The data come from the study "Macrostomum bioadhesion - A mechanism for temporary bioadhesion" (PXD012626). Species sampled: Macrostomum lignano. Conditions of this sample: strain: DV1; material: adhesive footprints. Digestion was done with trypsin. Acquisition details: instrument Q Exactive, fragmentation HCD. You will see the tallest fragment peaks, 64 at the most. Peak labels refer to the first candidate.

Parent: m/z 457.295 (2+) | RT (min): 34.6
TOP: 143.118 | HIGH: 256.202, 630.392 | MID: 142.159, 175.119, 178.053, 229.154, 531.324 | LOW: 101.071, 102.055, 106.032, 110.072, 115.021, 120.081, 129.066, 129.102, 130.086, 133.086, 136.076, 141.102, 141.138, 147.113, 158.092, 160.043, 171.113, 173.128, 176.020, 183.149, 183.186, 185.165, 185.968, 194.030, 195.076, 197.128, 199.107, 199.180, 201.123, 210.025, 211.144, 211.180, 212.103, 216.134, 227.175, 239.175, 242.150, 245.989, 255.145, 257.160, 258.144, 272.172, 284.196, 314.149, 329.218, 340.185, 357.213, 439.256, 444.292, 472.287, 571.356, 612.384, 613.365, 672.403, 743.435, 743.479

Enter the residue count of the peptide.
Residue count: 8.

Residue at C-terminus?
R, that is, arginine.

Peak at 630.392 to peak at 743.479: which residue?
Taking the difference yields 113.087, in agreement with leucine or isoleucine (L/I), residue mass 113.084.

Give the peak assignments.
ion	m/z
y1 +R	175.119
y4 +GLV	444.292
y5 +S	531.324
y6 +V	630.392
y7 +L	743.479
b1 +(cam)-L	171.113
b2 +L	284.196
y1-NH3	158.092
y2-NH3	257.160
y6-H2O	612.384
y6-NH3	613.365
a1	143.118
a2	256.202
int. SGL	258.144
int. LVSG	357.213

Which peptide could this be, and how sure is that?
(cam)-LLVSGLVR, good

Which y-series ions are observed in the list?
y1, y4, y5, y6 and y7.

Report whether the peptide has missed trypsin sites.
Missed cleavages: none.